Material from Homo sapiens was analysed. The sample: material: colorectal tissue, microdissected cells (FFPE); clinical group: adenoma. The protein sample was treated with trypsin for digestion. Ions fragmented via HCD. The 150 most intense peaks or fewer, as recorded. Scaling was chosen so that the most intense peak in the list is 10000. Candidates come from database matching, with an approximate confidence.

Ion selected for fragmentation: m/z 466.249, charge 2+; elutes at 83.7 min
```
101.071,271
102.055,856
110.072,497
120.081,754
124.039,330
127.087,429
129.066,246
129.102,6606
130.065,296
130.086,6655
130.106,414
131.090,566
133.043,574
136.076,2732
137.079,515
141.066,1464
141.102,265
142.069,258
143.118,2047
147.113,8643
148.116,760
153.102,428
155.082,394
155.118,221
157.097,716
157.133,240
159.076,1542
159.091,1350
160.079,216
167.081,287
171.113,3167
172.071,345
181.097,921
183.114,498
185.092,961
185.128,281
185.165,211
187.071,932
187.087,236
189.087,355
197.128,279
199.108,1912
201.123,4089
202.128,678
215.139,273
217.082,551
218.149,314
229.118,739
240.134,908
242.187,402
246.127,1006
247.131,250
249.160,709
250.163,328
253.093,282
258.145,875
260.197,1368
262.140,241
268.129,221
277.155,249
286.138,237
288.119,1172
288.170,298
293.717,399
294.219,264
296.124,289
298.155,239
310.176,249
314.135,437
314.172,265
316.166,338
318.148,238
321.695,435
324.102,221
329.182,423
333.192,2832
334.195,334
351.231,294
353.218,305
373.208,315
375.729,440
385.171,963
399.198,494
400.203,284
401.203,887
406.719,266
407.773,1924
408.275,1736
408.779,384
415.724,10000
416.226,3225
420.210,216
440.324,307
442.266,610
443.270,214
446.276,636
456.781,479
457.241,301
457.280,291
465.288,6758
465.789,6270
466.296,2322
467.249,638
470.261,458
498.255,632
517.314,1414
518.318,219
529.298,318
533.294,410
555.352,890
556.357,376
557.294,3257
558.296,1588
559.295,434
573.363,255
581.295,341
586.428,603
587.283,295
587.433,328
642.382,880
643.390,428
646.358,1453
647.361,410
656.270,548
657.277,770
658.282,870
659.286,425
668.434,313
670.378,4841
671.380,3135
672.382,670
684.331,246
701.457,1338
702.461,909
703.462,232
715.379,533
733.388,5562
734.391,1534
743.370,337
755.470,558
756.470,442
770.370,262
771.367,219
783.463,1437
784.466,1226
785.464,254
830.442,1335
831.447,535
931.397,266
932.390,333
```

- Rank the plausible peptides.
  TPSEALWK (99%)

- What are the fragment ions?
  * 147.113 = y1+
* 333.192 = y2+
* 446.276 = y3+
* 517.314 = y4+
* 646.358 = y5+
* 733.388 = y6+
* 830.442 = y7+
* 415.724 = y7++
* 199.108 = b2+
* 286.138 = b3+
* 129.102 = y1-H2O+
* 130.086 = y1-NH3+
* 316.166 = y2-NH3+
* 715.379 = y6-H2O+
* 406.719 = y7-H2O++
* 181.097 = b2-H2O+
* 268.129 = b3-H2O+
* 581.295 = b6-H2O+
* 171.113 = a2+
* 258.145 = a3+
* 457.241 = prec-H2O++
* 157.097 = int PS-CO
* 157.133 = int AL-CO
* 167.081 = int PS-H2O
* 185.092 = int PS
* 185.128 = int AL
* 189.087 = int SE-CO
* 217.082 = int SE
* 288.119 = int SEA
* 296.124 = int PSE-H2O
* 314.135 = int PSE
* 314.172 = int EAL
* 385.171 = int PSEA
* 401.203 = int SEAL
* 498.255 = int PSEAL
* 684.331 = int PSEALW
* 102.055 = immonium E
* 159.091 = immonium W
* 130.106 = y1-H2O+ 13C
* 131.090 = y1-NH3+ 13C
* 148.116 = y1+ 13C
* 334.195 = y2+ 13C
* 416.226 = y7++ 13C
* 518.318 = y4+ 13C
* 647.361 = y5+ 13C
* 734.391 = y6+ 13C
* 831.447 = y7+ 13C

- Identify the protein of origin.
  General transcription factor 3C polypeptide 4 (GTF3C4, Q9UKN8), residues 591 to 598.

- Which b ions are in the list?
  b2 and b3.

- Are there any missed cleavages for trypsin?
  The peptide contains none.